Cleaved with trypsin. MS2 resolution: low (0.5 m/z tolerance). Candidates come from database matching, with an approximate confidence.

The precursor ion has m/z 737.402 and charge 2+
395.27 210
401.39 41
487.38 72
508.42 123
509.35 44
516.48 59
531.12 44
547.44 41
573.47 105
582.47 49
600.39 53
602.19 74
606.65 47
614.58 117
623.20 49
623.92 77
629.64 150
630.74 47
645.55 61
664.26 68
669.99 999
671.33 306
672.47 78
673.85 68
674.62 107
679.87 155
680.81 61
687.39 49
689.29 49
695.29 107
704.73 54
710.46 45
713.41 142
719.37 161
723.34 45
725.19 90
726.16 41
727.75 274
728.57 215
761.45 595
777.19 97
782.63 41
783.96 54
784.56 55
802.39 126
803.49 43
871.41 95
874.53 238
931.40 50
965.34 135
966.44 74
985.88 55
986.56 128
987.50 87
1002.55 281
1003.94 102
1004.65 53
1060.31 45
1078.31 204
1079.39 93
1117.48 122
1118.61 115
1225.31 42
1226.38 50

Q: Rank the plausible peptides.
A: IDGSVQISTGDILR
Match probability: 99%

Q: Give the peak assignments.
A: y3 +ILR = 401.39; y4 +D = 516.48; y5 +G = 573.47; y7 +ST = 761.45; y8 +I = 874.53; y9 +Q = 1002.55; b6 = 600.39; b7 +I = 713.41

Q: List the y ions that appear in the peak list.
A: y3, y4, y5, y7, y8 and y9.

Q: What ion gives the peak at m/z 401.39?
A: m/z 401.39 is labelled y3, which refers to the last 3 residues (ILR), charge 1+.